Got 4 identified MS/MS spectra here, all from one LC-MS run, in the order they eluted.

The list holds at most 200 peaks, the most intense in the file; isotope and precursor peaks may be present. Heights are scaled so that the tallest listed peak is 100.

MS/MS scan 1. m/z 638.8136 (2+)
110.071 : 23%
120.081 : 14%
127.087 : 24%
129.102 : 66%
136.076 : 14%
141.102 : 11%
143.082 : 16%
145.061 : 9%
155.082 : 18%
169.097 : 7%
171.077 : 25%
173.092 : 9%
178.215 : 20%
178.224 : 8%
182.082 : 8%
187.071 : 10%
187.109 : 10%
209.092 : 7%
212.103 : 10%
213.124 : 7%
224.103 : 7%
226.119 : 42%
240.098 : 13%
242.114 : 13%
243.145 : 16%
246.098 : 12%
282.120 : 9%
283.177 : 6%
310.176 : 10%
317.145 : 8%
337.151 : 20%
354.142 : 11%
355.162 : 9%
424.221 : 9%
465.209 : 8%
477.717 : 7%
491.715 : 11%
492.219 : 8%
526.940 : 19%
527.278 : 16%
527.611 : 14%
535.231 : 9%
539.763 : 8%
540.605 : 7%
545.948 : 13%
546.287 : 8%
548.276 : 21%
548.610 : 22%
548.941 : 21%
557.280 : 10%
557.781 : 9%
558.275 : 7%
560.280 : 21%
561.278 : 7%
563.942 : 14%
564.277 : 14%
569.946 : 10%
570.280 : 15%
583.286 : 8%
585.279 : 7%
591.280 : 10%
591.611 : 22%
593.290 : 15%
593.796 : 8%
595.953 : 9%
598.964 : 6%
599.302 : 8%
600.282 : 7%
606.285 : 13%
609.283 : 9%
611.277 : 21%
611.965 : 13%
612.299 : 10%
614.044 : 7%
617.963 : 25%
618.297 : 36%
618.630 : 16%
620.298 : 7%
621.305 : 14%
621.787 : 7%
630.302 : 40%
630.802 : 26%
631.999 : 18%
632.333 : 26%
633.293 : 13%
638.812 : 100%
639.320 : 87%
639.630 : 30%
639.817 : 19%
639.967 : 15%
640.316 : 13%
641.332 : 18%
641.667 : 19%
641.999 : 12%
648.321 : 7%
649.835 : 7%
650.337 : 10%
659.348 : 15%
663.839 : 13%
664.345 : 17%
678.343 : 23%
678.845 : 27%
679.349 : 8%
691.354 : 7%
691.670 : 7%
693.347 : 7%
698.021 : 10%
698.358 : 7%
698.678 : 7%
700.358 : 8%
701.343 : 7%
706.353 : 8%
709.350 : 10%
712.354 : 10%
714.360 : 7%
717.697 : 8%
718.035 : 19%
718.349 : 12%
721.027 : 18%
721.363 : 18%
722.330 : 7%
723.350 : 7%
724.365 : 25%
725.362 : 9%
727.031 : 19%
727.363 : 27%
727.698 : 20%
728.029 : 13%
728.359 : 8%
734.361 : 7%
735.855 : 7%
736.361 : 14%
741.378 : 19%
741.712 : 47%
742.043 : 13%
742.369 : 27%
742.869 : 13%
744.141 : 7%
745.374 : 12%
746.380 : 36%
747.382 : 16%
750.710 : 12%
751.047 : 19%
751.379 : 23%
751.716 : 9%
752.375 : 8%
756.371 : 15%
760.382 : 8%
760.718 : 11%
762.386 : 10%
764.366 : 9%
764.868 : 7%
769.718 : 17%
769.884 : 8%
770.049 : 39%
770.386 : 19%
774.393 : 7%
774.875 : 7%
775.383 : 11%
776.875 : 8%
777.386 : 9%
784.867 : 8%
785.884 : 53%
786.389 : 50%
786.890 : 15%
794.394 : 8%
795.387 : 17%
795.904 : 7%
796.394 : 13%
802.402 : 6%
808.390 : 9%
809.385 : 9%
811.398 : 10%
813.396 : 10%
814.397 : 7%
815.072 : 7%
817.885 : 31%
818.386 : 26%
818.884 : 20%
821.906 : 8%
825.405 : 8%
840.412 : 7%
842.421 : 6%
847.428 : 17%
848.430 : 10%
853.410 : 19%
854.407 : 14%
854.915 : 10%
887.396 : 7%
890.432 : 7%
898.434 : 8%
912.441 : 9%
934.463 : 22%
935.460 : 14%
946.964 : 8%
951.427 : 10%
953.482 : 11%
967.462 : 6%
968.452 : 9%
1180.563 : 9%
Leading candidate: [Gln->pyro-Glu]-QQNKELENKY, 90%
Precursor error: +2.4 ppm
Peak identities: 638.812 [p++], 630.302 [p-NH3++], 630.802 [p-NH3++ isotope], 724.365 [b6], 548.276 [b9++], 611.277 [b5], 853.410 [b7], 795.387 [y6], 854.407 [b7 isotope], 136.076 [imm Y], 796.394 [y6 isotope], 240.098 [b2], 354.142 [b3], 212.103 [a2], 310.176 [y2], 777.386 [y6-H2O], 424.221 [y3], 725.362 [b6 isotope], 465.209 [b4-NH3], 583.286 [a5], 182.082 [y1], 539.763 [b9-NH3++], 706.353 [b6-H2O]

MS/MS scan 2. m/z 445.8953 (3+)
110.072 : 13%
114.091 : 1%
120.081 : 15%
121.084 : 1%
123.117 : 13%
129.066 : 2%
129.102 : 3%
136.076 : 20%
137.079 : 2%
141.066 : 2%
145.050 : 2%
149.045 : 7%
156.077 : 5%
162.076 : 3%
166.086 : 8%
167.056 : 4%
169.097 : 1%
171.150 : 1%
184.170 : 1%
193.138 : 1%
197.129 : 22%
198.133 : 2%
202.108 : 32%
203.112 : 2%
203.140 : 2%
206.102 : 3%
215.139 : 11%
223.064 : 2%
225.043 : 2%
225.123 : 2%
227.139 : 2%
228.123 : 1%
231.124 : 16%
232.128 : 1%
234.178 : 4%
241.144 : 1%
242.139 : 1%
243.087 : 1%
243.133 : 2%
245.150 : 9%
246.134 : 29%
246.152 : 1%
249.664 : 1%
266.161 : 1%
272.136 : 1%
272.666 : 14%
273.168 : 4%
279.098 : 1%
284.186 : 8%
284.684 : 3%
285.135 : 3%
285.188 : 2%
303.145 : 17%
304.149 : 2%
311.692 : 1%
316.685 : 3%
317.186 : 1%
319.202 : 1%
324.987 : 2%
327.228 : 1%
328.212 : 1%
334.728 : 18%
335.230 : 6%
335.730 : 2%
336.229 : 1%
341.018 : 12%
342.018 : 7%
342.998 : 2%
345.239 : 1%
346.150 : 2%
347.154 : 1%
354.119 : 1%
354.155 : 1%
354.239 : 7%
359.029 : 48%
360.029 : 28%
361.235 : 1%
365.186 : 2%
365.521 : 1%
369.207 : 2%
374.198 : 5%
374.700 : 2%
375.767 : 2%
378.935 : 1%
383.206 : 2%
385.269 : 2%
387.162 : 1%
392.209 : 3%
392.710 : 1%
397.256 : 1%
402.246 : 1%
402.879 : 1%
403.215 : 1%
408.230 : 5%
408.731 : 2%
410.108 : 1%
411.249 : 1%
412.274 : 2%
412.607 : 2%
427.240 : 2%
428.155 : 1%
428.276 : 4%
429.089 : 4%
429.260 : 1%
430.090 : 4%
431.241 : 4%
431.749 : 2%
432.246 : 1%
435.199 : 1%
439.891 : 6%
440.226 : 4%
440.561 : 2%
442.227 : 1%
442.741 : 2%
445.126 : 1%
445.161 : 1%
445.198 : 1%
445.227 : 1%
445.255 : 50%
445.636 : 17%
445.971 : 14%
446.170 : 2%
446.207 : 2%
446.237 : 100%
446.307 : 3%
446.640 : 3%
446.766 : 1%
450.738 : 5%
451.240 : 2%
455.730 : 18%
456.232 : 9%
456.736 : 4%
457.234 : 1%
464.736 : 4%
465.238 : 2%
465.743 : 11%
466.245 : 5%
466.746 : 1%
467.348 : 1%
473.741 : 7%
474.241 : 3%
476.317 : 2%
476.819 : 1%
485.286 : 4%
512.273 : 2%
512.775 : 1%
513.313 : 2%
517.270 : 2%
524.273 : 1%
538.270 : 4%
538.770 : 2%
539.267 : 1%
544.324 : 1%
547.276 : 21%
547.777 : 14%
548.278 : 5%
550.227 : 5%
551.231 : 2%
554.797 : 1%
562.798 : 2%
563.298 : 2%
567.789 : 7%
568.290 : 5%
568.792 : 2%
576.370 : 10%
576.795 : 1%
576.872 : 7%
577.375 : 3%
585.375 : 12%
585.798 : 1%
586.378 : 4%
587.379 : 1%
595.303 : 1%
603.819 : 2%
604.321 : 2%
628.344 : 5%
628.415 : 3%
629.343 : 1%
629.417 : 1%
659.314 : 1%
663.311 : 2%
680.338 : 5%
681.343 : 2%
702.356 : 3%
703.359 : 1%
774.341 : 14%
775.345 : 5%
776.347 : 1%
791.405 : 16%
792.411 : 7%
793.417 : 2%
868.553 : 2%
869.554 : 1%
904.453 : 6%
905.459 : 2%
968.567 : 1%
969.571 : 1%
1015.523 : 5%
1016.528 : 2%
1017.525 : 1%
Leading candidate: ELYDRDLKHF, 99%
Precursor error: +1.6 ppm
Peak identities: 547.276 [y8++], 136.076 [imm Y], 303.145 [y2], 120.081 [imm F], 774.341 [b6-H2O], 272.666 [y4++], 547.777 [y8++ isotope], 110.072 [imm H], 215.139 [a2], 465.743 [y7++], 166.086 [y1], 439.891 [p-H2O+++], 550.227 [int(YDRD)], 408.230 [y6++], 1015.523 [b8-H2O], 775.345 [b6-H2O isotope], 466.245 [y7++ isotope], 548.278 [y8++ 2nd isotope], 273.168 [y4++ isotope], 440.226 [p-H2O+++ isotope], 538.270 [y8-H2O++], 431.241 [y3], 285.135 [y2-H2O], 365.186 [y8+++], 304.149 [y2 isotope], 243.133 [b2], 538.770 [y8-H2O++ isotope], 517.270 [b8++], 225.123 [b2-H2O], 408.731 [y6++ isotope], 513.313 [int(RDLK)], 551.231 [int(YDRD) isotope], 604.321 [y9++ isotope], 440.561 [p-H2O+++ 2nd isotope], 137.079 [imm Y isotope], 1016.528 [b8-H2O isotope], 603.819 [y9++], 576.795 [b9-H2O++], 466.746 [y7++ 2nd isotope], 432.246 [y3 isotope], 121.084 [imm F isotope], 659.314 [b5-H2O], 387.162 [int(DRD)], 539.267 [y8-H2O++ 2nd isotope], 1017.525 [b8-H2O 2nd isotope], 435.199 [int(YDR)], 595.303 [y9-NH3++], 776.347 [b6-H2O 2nd isotope], 365.521 [y8+++ isotope], 544.324 [y4], 585.798 [b9++], 403.215 [y9+++ isotope], 402.879 [y9+++]

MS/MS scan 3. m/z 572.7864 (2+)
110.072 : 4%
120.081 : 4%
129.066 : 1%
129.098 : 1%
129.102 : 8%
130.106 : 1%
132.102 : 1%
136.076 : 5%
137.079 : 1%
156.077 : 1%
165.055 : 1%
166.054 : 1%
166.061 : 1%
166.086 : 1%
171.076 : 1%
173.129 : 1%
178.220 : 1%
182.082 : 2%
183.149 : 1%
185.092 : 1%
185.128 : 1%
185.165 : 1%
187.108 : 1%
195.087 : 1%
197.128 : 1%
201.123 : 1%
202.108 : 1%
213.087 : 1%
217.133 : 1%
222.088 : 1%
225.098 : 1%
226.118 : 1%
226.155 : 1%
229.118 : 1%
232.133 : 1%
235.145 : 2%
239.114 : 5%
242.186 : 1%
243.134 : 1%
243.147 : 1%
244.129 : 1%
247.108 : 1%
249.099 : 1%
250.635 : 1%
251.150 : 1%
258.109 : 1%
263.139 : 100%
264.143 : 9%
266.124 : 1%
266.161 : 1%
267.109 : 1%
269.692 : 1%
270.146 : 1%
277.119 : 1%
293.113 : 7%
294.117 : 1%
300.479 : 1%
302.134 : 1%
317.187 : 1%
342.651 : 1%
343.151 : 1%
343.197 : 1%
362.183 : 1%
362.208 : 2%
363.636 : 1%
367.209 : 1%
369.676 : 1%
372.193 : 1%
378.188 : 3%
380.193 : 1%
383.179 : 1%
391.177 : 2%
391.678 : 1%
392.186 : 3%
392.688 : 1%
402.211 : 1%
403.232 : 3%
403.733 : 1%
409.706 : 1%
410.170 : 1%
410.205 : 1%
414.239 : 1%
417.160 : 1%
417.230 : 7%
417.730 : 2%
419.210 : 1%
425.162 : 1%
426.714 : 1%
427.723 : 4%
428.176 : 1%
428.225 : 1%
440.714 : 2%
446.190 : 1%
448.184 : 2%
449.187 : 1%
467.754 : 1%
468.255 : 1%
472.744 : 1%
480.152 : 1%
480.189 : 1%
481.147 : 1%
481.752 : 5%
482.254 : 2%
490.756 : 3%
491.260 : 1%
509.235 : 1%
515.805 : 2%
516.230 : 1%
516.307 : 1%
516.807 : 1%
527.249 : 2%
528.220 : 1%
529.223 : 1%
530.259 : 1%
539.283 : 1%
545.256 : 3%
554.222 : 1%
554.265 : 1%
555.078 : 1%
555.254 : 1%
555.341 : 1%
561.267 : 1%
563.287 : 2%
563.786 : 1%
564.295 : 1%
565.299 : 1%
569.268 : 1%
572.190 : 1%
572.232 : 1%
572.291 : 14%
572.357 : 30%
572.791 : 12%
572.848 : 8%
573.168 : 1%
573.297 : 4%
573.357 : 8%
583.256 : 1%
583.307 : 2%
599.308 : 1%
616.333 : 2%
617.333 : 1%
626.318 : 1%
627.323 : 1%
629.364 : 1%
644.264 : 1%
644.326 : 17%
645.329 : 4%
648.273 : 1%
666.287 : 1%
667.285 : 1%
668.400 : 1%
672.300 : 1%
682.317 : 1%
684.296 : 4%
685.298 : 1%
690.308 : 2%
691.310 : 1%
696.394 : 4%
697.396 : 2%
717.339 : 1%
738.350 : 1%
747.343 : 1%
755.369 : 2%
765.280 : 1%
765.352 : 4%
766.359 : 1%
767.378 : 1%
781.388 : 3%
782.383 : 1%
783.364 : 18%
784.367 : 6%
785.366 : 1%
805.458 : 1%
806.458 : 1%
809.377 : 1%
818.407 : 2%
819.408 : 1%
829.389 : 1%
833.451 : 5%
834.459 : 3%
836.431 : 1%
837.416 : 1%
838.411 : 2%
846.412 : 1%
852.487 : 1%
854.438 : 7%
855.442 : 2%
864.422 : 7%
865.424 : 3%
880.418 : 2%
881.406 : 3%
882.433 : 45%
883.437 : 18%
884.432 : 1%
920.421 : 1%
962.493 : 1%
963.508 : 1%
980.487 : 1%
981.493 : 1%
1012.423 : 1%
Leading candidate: THKDSDVVPF, 99%
Precursor error: +1.9 ppm
Peak identities: 263.139 [y2], 882.433 [b8], 883.437 [b8 isotope], 783.364 [b7], 264.143 [y2 isotope], 854.438 [a8], 864.422 [b8-H2O], 784.367 [b7 isotope], 239.114 [b2], 684.296 [b6], 110.072 [imm H], 120.081 [imm F], 765.352 [b7-H2O], 392.186 [b7++], 865.424 [b8-H2O isotope], 855.442 [a8 isotope], 755.369 [a7], 362.208 [y3], 417.160 [int(DSDV)], 766.359 [b7-H2O isotope], 367.209 [b3], 166.086 [y1], 342.651 [b6++], 197.128 [int(VP)], 244.129 [int(KD)], 884.432 [b8 2nd isotope], 666.287 [b6-H2O], 685.298 [b6 isotope], 392.688 [b7++ isotope], 266.161 [int(HK)], 785.366 [b7 2nd isotope], 569.268 [b5], 667.285 [b6-H2O isotope], 446.190 [int(KDSD)], 302.134 [int(SDV)], 343.151 [b6++ isotope], 383.179 [b7-H2O++]

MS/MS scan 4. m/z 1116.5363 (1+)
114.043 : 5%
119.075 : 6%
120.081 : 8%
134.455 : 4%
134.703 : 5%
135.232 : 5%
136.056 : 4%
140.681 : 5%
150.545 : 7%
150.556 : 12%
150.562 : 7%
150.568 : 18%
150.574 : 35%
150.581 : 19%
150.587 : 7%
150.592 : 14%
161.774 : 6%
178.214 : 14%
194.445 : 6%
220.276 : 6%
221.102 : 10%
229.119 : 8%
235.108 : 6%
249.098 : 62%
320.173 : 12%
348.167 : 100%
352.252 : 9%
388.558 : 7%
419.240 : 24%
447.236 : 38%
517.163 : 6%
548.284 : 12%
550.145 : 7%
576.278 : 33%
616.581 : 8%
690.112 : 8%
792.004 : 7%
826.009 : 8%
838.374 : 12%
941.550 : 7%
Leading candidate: [Gln->pyro-Glu]-QHVVEFDFL, 99%
Precursor error: +0.2 ppm
Peak identities: 348.167 [b3], 249.098 [b2], 447.236 [b4], 576.278 [b5], 419.240 [a4], 320.173 [a3], 548.284 [a5], 838.374 [b7], 221.102 [a2], 120.081 [imm F], 229.119 [int(VE)]

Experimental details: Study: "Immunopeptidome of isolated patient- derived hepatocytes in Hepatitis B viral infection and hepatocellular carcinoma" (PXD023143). The biological source of the sample is Homo sapiens. There was no protease digestion in this experiment. Setup: Orbitrap Fusion Lumos, HCD.